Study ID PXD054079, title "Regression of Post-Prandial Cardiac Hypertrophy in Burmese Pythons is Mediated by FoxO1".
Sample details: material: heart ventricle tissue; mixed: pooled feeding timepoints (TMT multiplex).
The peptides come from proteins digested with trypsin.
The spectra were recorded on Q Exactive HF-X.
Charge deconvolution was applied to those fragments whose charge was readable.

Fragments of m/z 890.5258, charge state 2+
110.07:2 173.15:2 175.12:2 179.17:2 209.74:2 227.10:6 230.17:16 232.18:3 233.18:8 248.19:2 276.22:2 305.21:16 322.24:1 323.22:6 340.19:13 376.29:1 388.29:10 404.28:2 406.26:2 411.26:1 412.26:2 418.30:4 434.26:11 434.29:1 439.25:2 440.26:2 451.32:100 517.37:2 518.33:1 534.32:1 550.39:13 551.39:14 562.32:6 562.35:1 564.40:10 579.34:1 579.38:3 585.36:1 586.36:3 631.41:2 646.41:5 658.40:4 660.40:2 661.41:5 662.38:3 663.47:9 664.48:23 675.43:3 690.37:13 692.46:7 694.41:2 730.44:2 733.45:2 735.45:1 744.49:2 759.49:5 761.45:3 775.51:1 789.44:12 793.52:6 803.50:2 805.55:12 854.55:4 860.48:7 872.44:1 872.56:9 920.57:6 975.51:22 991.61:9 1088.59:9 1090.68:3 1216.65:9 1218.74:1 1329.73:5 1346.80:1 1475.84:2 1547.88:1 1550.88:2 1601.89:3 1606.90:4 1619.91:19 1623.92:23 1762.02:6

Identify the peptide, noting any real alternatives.
(tmtpro)-EQQVADIQLK(tmtpro) (confident, 99%)

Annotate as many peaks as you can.
mz,ion
305.21,tag ion
406.26,a1
434.26,b1
434.29,y1-NH3
451.32,y1
534.32,a2
562.32,b2
564.40,y2
662.38,a3
675.43,y3-NH3
690.37,b3
692.46,y3
761.45,a4
789.44,b4
805.55,y4
860.48,b5
920.57,y5
975.51,b6
991.61,y6
1088.59,b7
1090.68,y7
1216.65,b8
1218.74,y8
1329.73,b9
1346.80,y9

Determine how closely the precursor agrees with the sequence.
Error in ppm: -1.0 (calculated m/z 890.5266).

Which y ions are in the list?
y1, y2, y3, y4, y5, y6, y7, y8 and y9.